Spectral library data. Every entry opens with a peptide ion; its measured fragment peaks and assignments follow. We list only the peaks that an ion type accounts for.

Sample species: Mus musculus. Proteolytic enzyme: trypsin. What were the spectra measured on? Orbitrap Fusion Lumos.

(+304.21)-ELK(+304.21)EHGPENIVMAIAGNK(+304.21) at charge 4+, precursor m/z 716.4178
110.0719:1232[immonium H]  185.1296:344[AI internal]  305.2161:1009[whole tag]  341.1472:597[PEN internal]
415.9238:278[b5³⁺]  434.9298:530[b6³⁺]  435.2649:562[b6³⁺ M+1]  451.3236:2090[y1]
490.3277:370[b3²⁺]  510.2919:1470[b8³⁺]  548.3080:9999[b9³⁺]  554.8483:1091[b4²⁺]
565.3644:919[y2]  586.0046:6230[b10³⁺]  605.3568:847[y3-NH3]  619.0264:2529[b11³⁺]
622.3853:3708[y3]  651.8896:1025[b6²⁺]  662.6973:398[b12³⁺]  693.4227:3093[y4]
800.9414:568[y13-NH3²⁺]  806.5104:392[y5]  821.9548:2469[b9²⁺]  878.4992:922[b10²⁺]
928.0341:1227[b11²⁺]  993.5435:723[b12²⁺]  1029.0582:335[b13²⁺]
Estimated confidence: 99%

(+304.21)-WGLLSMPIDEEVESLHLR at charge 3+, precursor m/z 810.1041
102.0553:391[immonium E]  104.0532:3642[immonium M]  110.0718:1451[immonium H]  175.1196:2168[y1]
183.1139:937[LS-H2O internal]  183.1499:4448[PI-CO internal]  201.1244:890[LS internal]  211.1453:931[PI internal]
217.0841:427[ES internal]  223.1572:601[LH-CO internal]  245.0789:1014[DE internal]  251.1503:665[LH internal]
288.2037:928[y2]  305.2166:593[whole tag]  326.1715:2585[PID internal]  338.1836:384[SLH internal]
374.1219:718[DEE internal]  408.2381:1167[y3-NH3]  425.2660:1296[y3]  455.2144:663[PIDE internal]
463.2993:374[a1]  491.2961:1271[b1]  538.3447:619[y4]  548.3168:5800[b2]
584.2557:668[PIDEE internal]  625.3802:2304[y5]  633.4078:1728[a3]  661.4028:9999[b3]
737.3945:406[y6-NH3]  746.4892:720[a4]  754.4259:2964[y6]  774.4845:4067[b4]
833.5248:548[a5]  843.5101:5229[b5-H2O]  853.4922:3095[y7]  861.5191:6049[b5]
964.5634:840[a6]  974.5540:1769[b6-H2O]  982.5334:2108[y8]  992.5667:950[b6]
1093.5745:874[y9-H2O]  1111.5858:2333[y9]  1209.5753:467[y10-NH3]  1226.6078:3752[y10]
1339.6967:914[y11]  1436.7458:3076[y12]
Estimated confidence: 99%

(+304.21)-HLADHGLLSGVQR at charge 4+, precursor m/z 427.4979
101.0713:924[immonium Q]  110.0717:9765[immonium H]  112.0876:553[immonium R-NH3]  145.0616:324[SG internal]
157.0965:268[GV internal]  157.1106:239[y1-H2O]  158.0930:837[y1-NH3]  167.0934:264[HG-CO internal]
175.1196:4128[y1]  195.0883:727[HG internal]  221.6414:1693[b1²⁺]  225.0999:931[DH-CO internal]
226.1210:304[SGV-H2O internal]  228.1353:270[VQ internal]  244.1314:596[SGV internal]  253.0950:582[DH internal]
278.1835:556[b2²⁺]  286.1524:2093[y2-NH3]  293.4998:4526[b5³⁺]  303.1781:2060[y2]
305.2157:1238[whole tag]  310.1136:652[DHG internal]  312.5076:803[b6³⁺]  313.7034:308[b3²⁺]
324.1323:257[ADH internal]  371.2160:3352[b4²⁺]  381.1521:694[ADHG internal]  385.2215:233[y3-NH3]
402.2480:739[y3]  414.2804:1256[a1]  430.7397:1022[b5-H2O²⁺]  439.7456:3069[b5²⁺]
442.2762:4521[b1]  459.2677:3874[y4]  468.2569:9999[b6²⁺]  483.7792:231[y9²⁺]
524.8008:631[b7²⁺]  527.3695:271[a2]  528.2908:428[y5-H2O]  529.2775:486[y5-NH3]
546.3019:8905[y5]  555.3612:1389[b2]  626.4000:1692[b3]  641.3758:401[y6-H2O]
659.3857:3103[y6]  741.4235:4248[b4]  772.4771:395[y7]  811.4894:219[y8-H2O]
829.4969:843[y8]
Estimated confidence: 99%